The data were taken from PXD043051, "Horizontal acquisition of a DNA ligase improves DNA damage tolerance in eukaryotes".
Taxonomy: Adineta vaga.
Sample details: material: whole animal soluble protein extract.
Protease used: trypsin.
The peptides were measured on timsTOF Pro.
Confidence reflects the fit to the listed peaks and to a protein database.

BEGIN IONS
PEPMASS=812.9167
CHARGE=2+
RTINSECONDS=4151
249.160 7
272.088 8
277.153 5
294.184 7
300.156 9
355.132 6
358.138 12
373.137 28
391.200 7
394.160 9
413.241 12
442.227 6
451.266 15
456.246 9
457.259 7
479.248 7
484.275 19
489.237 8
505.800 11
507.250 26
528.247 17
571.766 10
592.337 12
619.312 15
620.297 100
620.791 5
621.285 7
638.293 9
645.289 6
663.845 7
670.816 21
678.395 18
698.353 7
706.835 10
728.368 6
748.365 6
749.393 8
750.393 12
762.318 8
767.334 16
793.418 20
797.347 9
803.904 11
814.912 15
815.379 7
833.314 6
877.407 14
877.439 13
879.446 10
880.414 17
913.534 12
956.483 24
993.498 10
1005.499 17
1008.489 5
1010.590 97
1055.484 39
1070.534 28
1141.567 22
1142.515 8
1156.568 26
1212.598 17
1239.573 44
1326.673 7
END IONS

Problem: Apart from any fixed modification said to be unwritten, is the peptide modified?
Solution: No.

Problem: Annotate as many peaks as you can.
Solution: y3 +YIR 451.266, y6 +GAV 678.395, y7 +D 793.418, y8 +Y 956.483, y9 +N 1070.534, y10 +A 1141.567, y11 +A 1212.598, b3 +AVE 300.156, b4 +L 413.241, b5 +A 484.275, b12-H2O 1156.568, p-H2O++ 803.904, internal-GAVY 391.200

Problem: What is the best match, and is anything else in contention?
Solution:
  AVELAANYDGAVYIR [very high]